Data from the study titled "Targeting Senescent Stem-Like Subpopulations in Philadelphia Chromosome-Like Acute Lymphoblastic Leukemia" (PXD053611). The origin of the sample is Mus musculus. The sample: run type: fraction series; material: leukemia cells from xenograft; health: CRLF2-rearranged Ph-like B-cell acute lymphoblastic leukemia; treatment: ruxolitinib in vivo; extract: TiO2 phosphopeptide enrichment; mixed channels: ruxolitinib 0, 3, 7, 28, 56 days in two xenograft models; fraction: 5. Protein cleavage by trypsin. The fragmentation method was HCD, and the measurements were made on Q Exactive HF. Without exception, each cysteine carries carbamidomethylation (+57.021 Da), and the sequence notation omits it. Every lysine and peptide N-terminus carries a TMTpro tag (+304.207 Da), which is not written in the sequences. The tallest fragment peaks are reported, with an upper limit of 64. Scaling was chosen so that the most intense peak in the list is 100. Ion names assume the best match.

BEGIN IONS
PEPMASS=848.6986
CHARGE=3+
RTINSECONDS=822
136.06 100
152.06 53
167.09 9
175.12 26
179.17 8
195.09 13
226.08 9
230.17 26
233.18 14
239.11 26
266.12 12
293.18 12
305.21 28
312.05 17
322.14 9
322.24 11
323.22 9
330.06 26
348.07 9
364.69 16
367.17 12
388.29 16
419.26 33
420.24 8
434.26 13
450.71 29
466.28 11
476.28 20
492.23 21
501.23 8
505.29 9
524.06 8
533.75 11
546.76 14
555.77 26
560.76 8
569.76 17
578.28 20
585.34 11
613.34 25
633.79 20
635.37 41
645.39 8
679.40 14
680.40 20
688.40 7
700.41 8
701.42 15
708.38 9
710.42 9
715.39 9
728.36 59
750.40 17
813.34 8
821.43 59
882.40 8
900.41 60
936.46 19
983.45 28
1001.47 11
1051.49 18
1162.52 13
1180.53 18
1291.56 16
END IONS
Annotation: 367.17 = y3^2 +KS(+79.97)D, 419.26 = b1 +N, 476.28 = b2 +G, 613.34 = b3 +H, 728.36 = b4 +D, 364.69 = b4^2, 900.41 = b6 +GD, 450.71 = b6^2, 1001.47 = b7 +T, 501.23 = b7^2, 569.76 = b8^2 +H, 633.79 = b9^2 +Q, 813.34 = b12^2 +EDD, 635.37 = y3-H3PO4, 821.43 = y5-H3PO4, 936.46 = y6-H3PO4, 1051.49 = y7-H3PO4, 1180.53 = y8-H3PO4, 882.40 = b6-H2O, 983.45 = b7-H2O, 492.23 = b7-H2O^2, 560.76 = b8-H2O^2, 585.34 = a3, 167.09 = internal GH-CO, 195.09 = internal GH, 239.11 = internal TH, 266.12 = internal HQ, 305.21 = cleaved tag
Interpretation: NGHDGDTHQEDDGEKS(+79.97)D (secure, 99%)
PTMs: phosphorylation on S16; Chemical formula: C86[13C]14H153N26[15N]4O45P; Bonds covered: 10 of 16; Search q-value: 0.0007; Protein's organism: Mus musculus; Neutral mass: 2543.074 Da